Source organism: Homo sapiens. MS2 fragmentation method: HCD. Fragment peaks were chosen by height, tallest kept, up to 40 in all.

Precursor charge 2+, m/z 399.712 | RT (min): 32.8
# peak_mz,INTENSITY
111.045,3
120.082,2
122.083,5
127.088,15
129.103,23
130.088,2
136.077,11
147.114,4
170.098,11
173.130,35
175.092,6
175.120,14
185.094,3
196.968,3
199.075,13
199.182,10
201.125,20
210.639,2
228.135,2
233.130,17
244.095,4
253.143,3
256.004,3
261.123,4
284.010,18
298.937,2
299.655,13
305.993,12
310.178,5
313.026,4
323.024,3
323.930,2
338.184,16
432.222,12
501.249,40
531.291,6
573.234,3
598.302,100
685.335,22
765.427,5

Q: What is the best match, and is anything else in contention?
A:
- ISPYYR	98%

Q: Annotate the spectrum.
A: 175.120 -> y1 | 338.184 -> y2 | 501.249 -> y3 | 598.302 -> y4 | 299.655 -> y4²⁺ | 685.335 -> y5 | 201.125 -> b2 | 173.130 -> a2 | 185.094 -> int SP | 233.130 -> int PY-CO | 261.123 -> int PY | 136.077 -> Imm-Y

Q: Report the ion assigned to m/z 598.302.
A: m/z 598.302: y4, the last 4 residues (PYYR), charge 1+.

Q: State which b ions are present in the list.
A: b2.